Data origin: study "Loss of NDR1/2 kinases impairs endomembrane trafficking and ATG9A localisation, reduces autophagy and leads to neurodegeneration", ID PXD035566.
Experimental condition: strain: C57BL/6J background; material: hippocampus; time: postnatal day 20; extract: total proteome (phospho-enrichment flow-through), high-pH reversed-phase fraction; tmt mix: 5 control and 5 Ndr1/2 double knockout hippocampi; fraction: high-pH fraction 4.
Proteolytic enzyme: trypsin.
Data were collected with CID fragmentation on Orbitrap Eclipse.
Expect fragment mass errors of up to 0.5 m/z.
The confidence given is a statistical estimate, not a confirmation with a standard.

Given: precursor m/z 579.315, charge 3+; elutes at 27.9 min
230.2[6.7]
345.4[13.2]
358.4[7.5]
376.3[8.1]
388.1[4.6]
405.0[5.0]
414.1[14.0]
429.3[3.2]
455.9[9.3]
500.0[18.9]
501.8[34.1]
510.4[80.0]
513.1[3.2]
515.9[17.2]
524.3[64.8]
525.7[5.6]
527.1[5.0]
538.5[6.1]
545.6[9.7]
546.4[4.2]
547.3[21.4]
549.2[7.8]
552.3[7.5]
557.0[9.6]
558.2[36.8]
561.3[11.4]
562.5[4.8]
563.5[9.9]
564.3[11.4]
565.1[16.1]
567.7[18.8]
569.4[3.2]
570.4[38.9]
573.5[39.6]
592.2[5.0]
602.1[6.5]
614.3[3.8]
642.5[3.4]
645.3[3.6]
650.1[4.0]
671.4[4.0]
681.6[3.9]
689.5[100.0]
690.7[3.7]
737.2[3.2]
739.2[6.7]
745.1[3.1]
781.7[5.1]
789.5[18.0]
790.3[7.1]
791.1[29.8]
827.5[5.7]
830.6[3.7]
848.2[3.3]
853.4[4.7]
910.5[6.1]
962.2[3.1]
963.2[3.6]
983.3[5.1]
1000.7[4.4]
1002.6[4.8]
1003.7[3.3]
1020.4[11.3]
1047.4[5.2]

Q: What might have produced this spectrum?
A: {"(tmt)-QLMHNGHPSEK(tmt)": 0.99}

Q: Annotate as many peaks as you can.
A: y4^2 (345.4), y1 (376.3), y5^2 (414.1), b6^2 (455.9), b7^2 (524.3), b8-NH3^2 or b8-H2O^2 (564.3), y8^2 (567.7), y3 (592.2), y4-H2O (671.4), y4 (689.5), b5 (853.4), b6 (910.5), b7 (1047.4)